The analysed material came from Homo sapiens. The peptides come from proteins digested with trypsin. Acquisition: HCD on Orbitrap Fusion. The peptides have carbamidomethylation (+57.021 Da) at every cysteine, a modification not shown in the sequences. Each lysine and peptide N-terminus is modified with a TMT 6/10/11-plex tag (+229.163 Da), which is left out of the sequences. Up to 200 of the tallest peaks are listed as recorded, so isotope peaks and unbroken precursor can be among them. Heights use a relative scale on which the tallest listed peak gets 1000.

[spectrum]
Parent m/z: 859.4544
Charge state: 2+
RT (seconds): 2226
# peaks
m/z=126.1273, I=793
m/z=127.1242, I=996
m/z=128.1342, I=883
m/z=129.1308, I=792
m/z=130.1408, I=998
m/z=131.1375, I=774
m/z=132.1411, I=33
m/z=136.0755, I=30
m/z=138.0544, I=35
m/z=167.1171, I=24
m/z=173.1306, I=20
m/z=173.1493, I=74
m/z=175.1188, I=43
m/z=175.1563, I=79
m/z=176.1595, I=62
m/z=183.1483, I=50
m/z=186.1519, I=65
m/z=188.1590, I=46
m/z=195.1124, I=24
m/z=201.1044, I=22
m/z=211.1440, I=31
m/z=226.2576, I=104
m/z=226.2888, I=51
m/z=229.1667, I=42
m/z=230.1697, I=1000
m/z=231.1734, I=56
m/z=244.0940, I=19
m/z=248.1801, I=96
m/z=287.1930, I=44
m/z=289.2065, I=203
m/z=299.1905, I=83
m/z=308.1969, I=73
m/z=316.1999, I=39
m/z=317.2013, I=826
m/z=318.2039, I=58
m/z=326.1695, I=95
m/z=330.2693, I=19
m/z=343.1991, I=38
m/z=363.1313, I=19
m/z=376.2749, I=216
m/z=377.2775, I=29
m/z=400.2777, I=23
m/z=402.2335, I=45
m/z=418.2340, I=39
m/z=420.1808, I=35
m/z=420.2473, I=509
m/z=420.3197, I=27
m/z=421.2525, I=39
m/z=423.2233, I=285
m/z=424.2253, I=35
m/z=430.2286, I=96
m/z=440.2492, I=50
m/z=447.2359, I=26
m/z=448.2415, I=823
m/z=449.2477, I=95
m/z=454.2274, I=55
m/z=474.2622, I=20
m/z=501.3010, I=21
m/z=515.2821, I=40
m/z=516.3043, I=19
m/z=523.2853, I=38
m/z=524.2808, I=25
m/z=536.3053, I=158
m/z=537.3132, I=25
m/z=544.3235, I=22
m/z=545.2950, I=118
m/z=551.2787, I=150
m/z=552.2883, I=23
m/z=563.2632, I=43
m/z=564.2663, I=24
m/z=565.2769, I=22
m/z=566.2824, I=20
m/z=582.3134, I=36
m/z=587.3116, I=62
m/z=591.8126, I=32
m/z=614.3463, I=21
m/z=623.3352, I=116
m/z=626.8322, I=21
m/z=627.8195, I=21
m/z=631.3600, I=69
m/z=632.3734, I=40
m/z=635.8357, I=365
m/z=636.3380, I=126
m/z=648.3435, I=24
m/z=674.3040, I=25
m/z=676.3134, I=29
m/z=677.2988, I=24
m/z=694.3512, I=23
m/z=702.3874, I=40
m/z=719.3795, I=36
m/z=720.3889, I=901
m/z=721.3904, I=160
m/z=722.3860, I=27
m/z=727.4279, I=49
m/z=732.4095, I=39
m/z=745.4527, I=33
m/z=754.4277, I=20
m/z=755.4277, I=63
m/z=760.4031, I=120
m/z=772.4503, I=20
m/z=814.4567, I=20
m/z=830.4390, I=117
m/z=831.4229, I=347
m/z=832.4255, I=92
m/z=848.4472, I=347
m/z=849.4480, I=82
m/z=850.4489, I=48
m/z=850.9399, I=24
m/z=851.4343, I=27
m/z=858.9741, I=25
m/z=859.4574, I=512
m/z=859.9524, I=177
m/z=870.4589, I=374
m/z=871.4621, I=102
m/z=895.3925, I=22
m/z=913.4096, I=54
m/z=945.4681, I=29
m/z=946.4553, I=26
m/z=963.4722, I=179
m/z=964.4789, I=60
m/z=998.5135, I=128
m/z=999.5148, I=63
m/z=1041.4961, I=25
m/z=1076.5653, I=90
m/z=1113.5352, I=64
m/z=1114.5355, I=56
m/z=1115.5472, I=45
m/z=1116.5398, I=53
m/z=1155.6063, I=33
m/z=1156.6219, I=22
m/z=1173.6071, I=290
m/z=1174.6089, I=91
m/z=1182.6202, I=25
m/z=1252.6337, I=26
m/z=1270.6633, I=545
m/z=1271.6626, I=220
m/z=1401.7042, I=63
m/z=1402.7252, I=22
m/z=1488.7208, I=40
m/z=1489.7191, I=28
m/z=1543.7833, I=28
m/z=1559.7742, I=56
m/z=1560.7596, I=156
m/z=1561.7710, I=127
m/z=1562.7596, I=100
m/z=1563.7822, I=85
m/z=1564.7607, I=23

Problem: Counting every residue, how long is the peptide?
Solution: The peptide is 11 residues long.

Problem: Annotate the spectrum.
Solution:
376.2749: y1 +K
536.3053: y2 +C
623.3352: y3 +S
720.3889: y4 +P
848.4472: y5 +Q
963.4722: y6 +D
1076.5653: y7 +L
1173.6071: y8 +P
587.3116: y8++
1270.6633: y9 +P
635.8357: y9++
1401.7042: y10 +M
317.2013: b1 +S
448.2415: b2 +M
545.2950: b3 +P
755.4277: b5 +PL
870.4589: b6 +D
998.5135: b7 +Q
830.4390: y5-H2O
831.4229: y5-NH3
945.4681: y6-H2O
946.4553: y6-NH3
1155.6063: y8-H2O
626.8322: y9-H2O++
430.2286: b2-H2O
289.2065: a1
420.2473: a2
850.9399: precursor-NH3++
859.4574: precursor++
167.1171: int(PP-CO)
183.1483: int(PL-CO)
195.1124: int(PP)
211.1440: int(PL)
244.0940: int(DQ)
308.1969: int(PPL)
326.1695: int(PLD)
423.2233: int(PPLD)
454.2274: int(PLDQ)
551.2787: int(PPLDQ)
230.1697: tag ion
126.1273: reporter
127.1242: reporter
128.1342: reporter
129.1308: reporter
130.1408: reporter
131.1375: reporter
132.1411: reporter iso1
231.1734: tag ion iso1
318.2039: b1 iso1
377.2775: y1 iso1
421.2525: a2 iso1
424.2253: int(PPLD) iso1
449.2477: b2 iso1
537.3132: y2 iso1
636.3380: y9++ iso1
721.3904: y4 iso1
832.4255: y5-NH3 iso1
849.4480: y5 iso1
850.4489: y5 iso2
851.4343: precursor-NH3++ iso1
859.9524: precursor++ iso1
871.4621: b6 iso1
964.4789: y6 iso1
999.5148: b7 iso1
1174.6089: y8 iso1
1271.6626: y9 iso1

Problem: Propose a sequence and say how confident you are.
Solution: SMPPLDQPSCK (prob. 0.99)

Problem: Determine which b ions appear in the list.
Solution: b1, b2, b3, b5, b6 and b7.

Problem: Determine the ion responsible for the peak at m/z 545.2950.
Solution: The annotation at m/z 545.2950 is b3, which stands for the first 3 residues (SMP), charge 1+.

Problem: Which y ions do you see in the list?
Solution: y1, y2, y3, y4, y5, y6, y7, y8, y9 and y10.

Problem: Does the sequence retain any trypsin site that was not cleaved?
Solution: Missed cleavages: none.